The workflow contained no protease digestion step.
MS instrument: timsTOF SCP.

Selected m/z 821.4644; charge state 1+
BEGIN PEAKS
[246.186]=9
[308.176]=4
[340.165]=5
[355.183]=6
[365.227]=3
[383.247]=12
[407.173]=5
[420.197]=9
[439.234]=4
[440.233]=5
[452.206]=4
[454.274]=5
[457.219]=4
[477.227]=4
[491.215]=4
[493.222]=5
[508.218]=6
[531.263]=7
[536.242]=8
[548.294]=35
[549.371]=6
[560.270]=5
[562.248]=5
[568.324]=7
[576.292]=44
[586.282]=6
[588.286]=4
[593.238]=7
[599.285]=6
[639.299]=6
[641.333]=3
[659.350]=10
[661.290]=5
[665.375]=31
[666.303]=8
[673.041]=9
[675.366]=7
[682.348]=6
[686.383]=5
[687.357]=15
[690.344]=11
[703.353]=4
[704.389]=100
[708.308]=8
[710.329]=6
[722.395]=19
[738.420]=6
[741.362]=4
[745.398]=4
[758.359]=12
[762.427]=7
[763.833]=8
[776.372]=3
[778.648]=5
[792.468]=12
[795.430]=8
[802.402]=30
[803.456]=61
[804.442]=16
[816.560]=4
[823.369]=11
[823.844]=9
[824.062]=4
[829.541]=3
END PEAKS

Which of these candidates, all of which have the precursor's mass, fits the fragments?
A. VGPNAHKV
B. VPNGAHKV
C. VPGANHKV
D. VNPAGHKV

(A)

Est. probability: 0.99
Fragment matches: 704.389 b7; 803.456 prec-H2O; 576.292 b6; 548.294 a6; 665.375 y6; 722.395 y7; 804.442 prec-NH3; 687.357 b7-NH3; 383.247 y3; 246.186 y2; 420.197 internal PNAH; 568.324 y5; 454.274 y4; 686.383 b7-H2O; 340.165 internal GPNA; 439.234 b5; 365.227 y3-H2O